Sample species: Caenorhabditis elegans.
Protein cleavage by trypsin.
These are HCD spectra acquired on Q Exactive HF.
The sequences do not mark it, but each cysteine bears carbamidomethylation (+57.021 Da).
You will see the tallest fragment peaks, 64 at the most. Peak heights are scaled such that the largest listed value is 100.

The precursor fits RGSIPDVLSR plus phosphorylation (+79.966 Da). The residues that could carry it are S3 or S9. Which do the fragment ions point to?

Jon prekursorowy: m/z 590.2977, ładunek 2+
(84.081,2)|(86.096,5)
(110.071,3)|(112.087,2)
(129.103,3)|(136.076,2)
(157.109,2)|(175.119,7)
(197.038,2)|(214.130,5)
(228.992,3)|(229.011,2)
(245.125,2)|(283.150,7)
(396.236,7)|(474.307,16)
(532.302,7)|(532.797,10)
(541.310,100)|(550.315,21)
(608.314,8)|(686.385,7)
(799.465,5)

The signal assigned to y4 at 474.307, y6 at 686.385 and y7 at 799.465 is compatible with S3 and not with S9. The position is S3, as in RGS[Phospho]IPDVLSR.

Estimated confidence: 99%
Annotation: imm(L/I) 86.10; imm(R-NH3) 112.09; y1-H2O 157.11; y1 175.12; b2 214.13; y2-NH3 245.13; b3-H3PO4 283.15; b4-H3PO4 396.24; y4 474.31; precursor-H3PO4++ 541.31; b6-H3PO4 608.31; y6 686.39; y7 799.47